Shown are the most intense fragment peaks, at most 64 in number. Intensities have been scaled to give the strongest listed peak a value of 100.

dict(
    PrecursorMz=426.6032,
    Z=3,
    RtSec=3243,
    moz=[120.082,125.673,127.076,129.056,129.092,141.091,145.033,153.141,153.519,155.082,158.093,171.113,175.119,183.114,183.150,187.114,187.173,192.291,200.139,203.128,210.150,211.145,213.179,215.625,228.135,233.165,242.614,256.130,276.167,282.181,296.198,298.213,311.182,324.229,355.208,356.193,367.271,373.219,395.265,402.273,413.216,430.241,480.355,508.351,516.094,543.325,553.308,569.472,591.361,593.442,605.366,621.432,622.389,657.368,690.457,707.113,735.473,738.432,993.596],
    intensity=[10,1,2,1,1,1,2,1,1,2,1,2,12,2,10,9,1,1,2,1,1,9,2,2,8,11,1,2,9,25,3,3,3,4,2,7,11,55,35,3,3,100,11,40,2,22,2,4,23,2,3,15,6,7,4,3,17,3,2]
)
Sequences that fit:
  LPIAILNIGPTR: 0.99
Error: +0.8 ppm | Explained intensity: 81% | Protein match: NAD-dependent protein lipoamidase sirtuin-4, mitochondrial (SIRT4, Q9Y6E7) | Location: 280-291 | Species: Homo sapiens | Neutral mass: 1276.788 Da | Order taken from the database: L1-P2
Fragment annotation: int(GP) 155.082 | y(1)-NH3 158.093 | int(IG) 171.113 | y(1) 175.119 | a(2) 183.150 | y(3)++ 187.114 | int(LN-CO) 200.139 | b(2) 211.145 | y(4)++ 215.625 | int(LN) 228.135 | int(GPT) 256.130 | y(2) 276.167 | int(PIA) 282.181 | int(IAI) 298.213 | b(3) 324.229 | y(3)-H2O 355.208 | y(3)-NH3 356.193 | a(4) 367.271 | y(3) 373.219 | b(4) 395.265 | y(4)-NH3 413.216 | y(4) 430.241 | a(5) 480.355 | b(5) 508.351 | y(5) 543.325 | a(6) 593.442 | b(6) 621.432 | int(PIAILN) 622.389 | y(6) 657.368 | b(7) 735.473

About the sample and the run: Taxonomy: Homo sapiens. Proteolysis was carried out with trypsin. The spectra were recorded with HCD fragmentation.